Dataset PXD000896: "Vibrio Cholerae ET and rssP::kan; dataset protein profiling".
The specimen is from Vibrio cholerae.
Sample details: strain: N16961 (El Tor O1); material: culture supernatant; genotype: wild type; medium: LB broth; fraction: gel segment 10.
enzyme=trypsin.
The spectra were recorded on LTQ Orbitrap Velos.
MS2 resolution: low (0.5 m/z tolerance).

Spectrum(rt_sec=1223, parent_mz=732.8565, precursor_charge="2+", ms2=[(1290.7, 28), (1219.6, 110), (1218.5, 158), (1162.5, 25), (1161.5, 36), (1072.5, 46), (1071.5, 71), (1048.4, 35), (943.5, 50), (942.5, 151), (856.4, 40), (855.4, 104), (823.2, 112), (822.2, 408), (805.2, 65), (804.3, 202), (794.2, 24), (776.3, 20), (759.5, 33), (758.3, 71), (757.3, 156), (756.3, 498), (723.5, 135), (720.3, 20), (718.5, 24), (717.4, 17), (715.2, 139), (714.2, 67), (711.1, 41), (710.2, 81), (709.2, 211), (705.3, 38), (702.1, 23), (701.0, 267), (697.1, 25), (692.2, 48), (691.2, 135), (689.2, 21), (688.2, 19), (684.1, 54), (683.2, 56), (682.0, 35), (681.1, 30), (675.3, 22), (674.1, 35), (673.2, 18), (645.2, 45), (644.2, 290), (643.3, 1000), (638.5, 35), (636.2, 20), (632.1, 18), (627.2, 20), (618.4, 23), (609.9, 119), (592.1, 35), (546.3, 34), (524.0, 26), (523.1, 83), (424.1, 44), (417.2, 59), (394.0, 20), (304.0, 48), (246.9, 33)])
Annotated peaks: 304.0 [y2], 417.2 [y3], 546.3 [y4], 643.3 [y5], 756.3 [y6], 855.4 [y7], 942.5 [y8], 1071.5 [y9], 1218.5 [y10], 246.9 [b2], 394.0 [b3], 523.1 [b4], 709.2 [b6], 822.2 [b7], 1048.4 [b9], 1161.5 [b10], 592.1 [b5-18], 691.2 [b6-18], 804.3 [b7-18], 609.9 [y10^2+ or b5], 723.5 [precursor-18^2+], 524.0 [b4 isotope], 644.2 [y5 isotope], 692.2 [b6-18 isotope], 710.2 [b6 isotope], 757.3 [y6 isotope], 805.2 [b7-18 isotope], 823.2 [b7 isotope], 856.4 [y7 isotope], 943.5 [y8 isotope], 1072.5 [y9 isotope], 1162.5 [b10 isotope], 1219.6 [y10 isotope]
Proposed peptide: VM[Oxidation]M[Oxidation]ESVLPEIER, confident, 99%
Modifications: oxidation on M2 and oxidation on M3 | Monoisotopic mass: 1463.7000 Da | Matched intensity: 78% | Bond coverage: 9 of 11 | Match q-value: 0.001 | Neutral mass: 1463.698 Da | Residues whose order the peaks leave open: V1-M2, E11-R12